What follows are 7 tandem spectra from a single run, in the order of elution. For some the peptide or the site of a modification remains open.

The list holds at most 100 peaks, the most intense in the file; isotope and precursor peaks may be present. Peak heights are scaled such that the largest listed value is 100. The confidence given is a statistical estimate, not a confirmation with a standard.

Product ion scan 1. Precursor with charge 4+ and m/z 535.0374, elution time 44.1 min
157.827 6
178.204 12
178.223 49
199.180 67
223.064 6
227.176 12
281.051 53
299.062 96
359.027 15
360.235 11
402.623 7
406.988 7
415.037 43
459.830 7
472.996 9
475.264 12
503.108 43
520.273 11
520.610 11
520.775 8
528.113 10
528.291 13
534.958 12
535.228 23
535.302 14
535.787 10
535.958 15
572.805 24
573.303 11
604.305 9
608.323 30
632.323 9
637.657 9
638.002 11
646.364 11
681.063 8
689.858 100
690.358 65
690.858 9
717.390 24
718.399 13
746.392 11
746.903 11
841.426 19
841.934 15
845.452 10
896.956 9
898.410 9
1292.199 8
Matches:
1. LITQTFSHHNQLAQK(+114.04)TR - strong
Error: +0.8 ppm | Bond coverage: 4 of 16 | Species: Homo sapiens
Fragment ions:
199.180 a2
227.176 b2
528.291 y8-NH3++
637.657 y15+++
646.364 y4
717.390 y5
718.399 y5 13C
746.392 b13++
841.426 y13++
841.934 y13++ 13C
896.956 y14-NH3++

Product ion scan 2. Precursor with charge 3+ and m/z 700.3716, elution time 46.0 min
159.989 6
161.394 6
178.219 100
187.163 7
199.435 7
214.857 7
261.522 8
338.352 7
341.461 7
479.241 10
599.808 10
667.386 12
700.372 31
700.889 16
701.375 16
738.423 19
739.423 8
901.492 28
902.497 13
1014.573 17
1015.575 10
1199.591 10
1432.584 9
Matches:
1. RQETK(+114.04)EAQLYAAQAHLK - strong
Error: +0.5 ppm | Bond coverage: 5 of 16 | Species: Homo sapiens
Fragment ions:
479.241 b7++
599.808 b9++
667.386 y6
700.372 parent+++
738.423 y7
739.423 y7 13C
901.492 y8
902.497 y8 13C
1014.573 y9
1015.575 y9 13C

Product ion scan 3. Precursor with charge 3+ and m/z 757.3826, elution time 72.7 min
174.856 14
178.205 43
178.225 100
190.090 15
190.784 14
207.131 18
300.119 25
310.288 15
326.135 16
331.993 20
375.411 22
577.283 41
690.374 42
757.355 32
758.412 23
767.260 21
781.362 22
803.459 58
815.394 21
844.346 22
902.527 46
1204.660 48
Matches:
1. DPSQPQQWVSSQVLLC(+57.02)K(+114.04)R - strong
Error: -0.6 ppm | Bond coverage: 6 of 17 | Species: Homo sapiens
Fragment ions:
300.119 b3
577.283 y3
690.374 y4
803.459 y5
902.527 y6
1204.660 y9

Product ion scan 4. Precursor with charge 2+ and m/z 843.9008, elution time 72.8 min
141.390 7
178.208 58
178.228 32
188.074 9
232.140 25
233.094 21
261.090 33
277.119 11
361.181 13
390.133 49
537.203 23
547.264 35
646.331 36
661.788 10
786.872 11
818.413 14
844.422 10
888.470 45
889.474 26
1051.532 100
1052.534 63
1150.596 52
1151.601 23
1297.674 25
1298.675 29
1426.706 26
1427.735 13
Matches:
1. MEEFVYK(+114.04)VWEGR - very strong
Error: -0.1 ppm | Bond coverage: 9 of 11 | Species: Homo sapiens
Fragment ions:
232.140 y2
233.094 a2
261.090 b2
277.119 EF internal
361.181 y3
390.133 b3
537.203 b4
547.264 y4
646.331 y5
888.470 y6
889.474 y6 13C
1051.532 y7
1052.534 y7 13C
1150.596 y8
1151.601 y8 13C
1297.674 y9
1298.675 y9 13C
1426.706 y10

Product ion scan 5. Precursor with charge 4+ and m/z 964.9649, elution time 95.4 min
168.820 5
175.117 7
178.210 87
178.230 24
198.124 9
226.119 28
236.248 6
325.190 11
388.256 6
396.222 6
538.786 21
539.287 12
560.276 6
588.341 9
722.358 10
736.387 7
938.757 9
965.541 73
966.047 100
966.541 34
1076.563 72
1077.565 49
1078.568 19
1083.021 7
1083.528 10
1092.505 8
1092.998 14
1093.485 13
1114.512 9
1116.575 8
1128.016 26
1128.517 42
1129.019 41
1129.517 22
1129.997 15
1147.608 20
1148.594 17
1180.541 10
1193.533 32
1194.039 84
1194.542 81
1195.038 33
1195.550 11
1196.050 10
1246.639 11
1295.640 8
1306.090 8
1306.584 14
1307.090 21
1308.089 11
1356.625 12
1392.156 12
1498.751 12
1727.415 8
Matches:
1. WVYHNHIFWTLPHEYC(+57.02)AMPQVAPDLYAELQK - strong
Error: -0.7 ppm | Bond coverage: 9 of 30 | Species: Homo sapiens
Fragment ions:
325.190 PQV internal
388.256 y3
396.222 PQVA internal
538.786 y9++
539.287 y9++ 13C
560.276 PDLYA internal
588.341 y5
736.387 y13++
1076.563 y9
1077.565 y9 13C
1078.568 y9 13C2
1092.505 b16++
1092.998 b16++ 13C
1128.016 b17++
1128.517 b17++ 13C
1129.019 b17++ 13C2
1129.517 b17++ 13C3
1147.608 y10
1180.541 y20++
1193.533 b18++
1194.039 b18++ 13C
1194.542 b18++ 13C2
1195.038 b18++ 13C3
1306.090 b20++
1306.584 b20++ 13C
1307.090 b20++ 13C2

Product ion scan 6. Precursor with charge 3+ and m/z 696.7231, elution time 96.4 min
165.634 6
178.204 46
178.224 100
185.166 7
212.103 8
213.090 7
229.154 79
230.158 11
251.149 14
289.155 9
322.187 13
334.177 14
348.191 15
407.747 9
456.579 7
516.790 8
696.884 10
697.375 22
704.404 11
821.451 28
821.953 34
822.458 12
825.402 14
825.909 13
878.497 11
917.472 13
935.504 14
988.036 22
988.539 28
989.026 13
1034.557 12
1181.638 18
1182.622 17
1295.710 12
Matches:
1. IGYIYALLFVNKNFGVEK - strong
Error: +0.9 ppm | Bond coverage: 7 of 17 | Species: Homo sapiens
Fragment ions:
334.177 b3
348.191 IYA internal
704.404 y12++
821.451 y7
822.458 y7 13C
917.472 y8-H2O
935.504 y8
988.036 y17++
988.539 y17++ 13C
1034.557 y9
1181.638 y10

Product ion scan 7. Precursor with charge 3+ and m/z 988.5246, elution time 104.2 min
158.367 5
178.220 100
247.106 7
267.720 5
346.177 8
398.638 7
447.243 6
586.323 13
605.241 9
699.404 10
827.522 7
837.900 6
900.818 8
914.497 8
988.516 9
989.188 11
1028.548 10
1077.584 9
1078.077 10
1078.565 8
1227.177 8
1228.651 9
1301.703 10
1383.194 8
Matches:
1. YTVFGK(+114.04)VIDGLETLDELEKLPVNEK - weak
2. YTVFGKVIDGLETLDELEK(+114.04)LPVNEK - very weak
Fragment ions (best match):
247.106 b2-H2O
346.177 b3-H2O
586.323 y5
699.404 y6
1077.584 y19++
1078.077 y19++ 13C
1227.177 y21++

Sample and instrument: Organism(s): Homo sapiens. The sample: strain: HEK293T; material: cells; genotype: mysterin RING finger mutant (H4014N) overexpression; extract: K-ε-GG ubiquitin remnant peptide enrichment. Protein digestion was performed with trypsin. The mass spectrometer used was Orbitrap Fusion Lumos, with HCD as the fragmentation method.